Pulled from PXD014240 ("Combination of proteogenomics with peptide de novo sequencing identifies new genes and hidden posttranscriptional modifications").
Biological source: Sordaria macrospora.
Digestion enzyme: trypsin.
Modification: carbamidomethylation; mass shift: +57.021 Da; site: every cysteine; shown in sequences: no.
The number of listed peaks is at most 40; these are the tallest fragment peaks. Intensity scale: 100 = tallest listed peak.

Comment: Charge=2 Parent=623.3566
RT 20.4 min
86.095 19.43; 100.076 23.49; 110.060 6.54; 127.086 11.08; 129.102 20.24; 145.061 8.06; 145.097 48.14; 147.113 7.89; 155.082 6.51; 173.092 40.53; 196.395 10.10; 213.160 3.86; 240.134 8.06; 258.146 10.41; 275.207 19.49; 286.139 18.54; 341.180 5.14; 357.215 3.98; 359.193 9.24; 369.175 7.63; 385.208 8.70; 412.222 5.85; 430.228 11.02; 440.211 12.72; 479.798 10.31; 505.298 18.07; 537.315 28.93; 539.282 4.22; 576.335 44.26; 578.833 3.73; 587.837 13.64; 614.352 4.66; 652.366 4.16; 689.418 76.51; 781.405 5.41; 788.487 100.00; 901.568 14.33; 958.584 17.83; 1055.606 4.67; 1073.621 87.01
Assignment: ATN(+0.98)GIVLATEKK - very high
Mods: deamidation on N3
Mass error: +0.8 ppm
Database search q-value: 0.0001
Protein: Proteasome subunit alpha type (SMACR_06755, A0A8S8ZT95)
Taxon: Sordaria macrospora
Measured neutral mass: 1244.699 Da
Annotated peaks: 86.095 imm. L/I, 129.102 y1-H2O, 145.097 a2, 147.113 y1, 155.082 b2-H2O, 173.092 b2, 213.160 int(IV), 240.134 int(EK-H2O), 258.146 int(EK), 275.207 y2, 286.139 int(N(+0.98)GI), 341.180 int(TEK-H2O), 359.193 int(TEK), 385.208 int(N(+0.98)GIV), 430.228 int(ATEK), 440.211 b5-H2O, 479.798 y9(2+), 505.298 y4, 537.315 y10(2+), 539.282 b6-H2O, 576.335 y5, 578.833 y11-H2O(2+), 587.837 y11(2+), 614.352 parent-H2O(2+), 652.366 b7-H2O, 689.418 y6, 788.487 y7, 901.568 y8, 958.584 y9, 1055.606 y10-H2O, 1073.621 y10